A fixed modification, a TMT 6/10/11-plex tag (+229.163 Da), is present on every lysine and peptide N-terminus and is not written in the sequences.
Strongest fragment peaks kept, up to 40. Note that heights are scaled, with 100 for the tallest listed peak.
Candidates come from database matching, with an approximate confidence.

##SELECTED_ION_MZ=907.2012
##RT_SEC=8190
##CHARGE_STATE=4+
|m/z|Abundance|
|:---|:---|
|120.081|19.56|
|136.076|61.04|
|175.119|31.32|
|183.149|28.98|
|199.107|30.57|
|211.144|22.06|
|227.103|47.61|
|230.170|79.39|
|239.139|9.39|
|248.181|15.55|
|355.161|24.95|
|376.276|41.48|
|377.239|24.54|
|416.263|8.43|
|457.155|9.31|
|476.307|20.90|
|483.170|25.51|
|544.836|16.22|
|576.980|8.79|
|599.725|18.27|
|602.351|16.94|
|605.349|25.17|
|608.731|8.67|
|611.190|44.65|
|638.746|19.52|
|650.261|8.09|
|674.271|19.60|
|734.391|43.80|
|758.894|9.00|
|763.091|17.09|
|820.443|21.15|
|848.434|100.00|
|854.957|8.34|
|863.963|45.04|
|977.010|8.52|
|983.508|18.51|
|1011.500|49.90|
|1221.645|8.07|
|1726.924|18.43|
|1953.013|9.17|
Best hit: FVEENYPLPEQPEPLS(ph)EDDSVKELQR, probability 98%
Mods: phosphorylation on S16
Calculated mass: 3624.7642 Da
Precursor mass error: +3.2 ppm
Explained intensity: 76%
Bonds covered: 11 of 25
Measured neutral mass: 3624.776 Da
What each peak is:
848.434 b5
230.170 whole tag
136.076 Imm-Y
1011.500 b6
227.103 internal PE
863.963 y13-H3PO4^2
734.391 b4
175.119 y1
199.107 internal PE-CO
183.149 internal PL-CO
605.349 b3
355.161 internal PEQ
377.239 b1
211.144 internal PL
820.443 a5
476.307 b2
120.081 Imm-F
983.508 a6
1726.924 y13-H3PO4
602.351 y8^2
544.836 y7^2
1953.013 y15-H3PO4
758.894 y11-H3PO4^2
977.010 y15-H3PO4^2
416.263 y3
1221.645 b8

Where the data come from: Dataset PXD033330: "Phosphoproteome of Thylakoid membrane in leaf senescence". Sampled organism(s): Arabidopsis thaliana. The sample: material: leaf thylakoid membrane; extract: phosphopeptides (Fe3+-NTA IMAC enrichment); fraction: 03. The protein sample was treated with trypsin for digestion. The measurements were made on Q Exactive.